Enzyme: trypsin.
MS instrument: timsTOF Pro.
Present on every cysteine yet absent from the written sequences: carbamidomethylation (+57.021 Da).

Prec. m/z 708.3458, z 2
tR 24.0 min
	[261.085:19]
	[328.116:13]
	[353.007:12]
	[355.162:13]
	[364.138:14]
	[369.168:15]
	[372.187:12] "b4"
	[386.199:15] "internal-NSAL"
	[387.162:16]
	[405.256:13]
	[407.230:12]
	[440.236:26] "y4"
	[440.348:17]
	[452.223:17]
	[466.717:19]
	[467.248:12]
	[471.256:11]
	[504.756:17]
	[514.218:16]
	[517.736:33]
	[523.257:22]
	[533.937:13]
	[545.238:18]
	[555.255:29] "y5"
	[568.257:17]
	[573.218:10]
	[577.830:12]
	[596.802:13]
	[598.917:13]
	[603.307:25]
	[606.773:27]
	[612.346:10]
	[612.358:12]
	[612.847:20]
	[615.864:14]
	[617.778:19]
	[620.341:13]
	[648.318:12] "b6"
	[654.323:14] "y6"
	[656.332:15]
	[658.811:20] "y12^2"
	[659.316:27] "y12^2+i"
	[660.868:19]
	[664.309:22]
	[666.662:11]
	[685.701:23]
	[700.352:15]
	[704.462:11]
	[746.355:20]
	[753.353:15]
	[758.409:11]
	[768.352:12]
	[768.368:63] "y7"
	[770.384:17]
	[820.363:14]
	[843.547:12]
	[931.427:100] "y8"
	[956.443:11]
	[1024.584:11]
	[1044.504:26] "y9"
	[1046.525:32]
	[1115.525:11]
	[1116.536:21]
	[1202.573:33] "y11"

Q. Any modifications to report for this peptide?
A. Negative.

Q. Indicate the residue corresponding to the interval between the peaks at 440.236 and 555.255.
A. The match is aspartate (D): gap 115.019, residue mass 115.027.

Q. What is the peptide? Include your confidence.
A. VNSALYNVDAGHR
Probability: 99%

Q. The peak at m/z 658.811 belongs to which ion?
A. The peak at m/z 658.811 is the ion y12^2, which here means the last 12 residues (NSALYNVDAGHR), charge 2+.

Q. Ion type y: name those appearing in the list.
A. y4, y5, y6, y7, y8, y9, y11 and y12.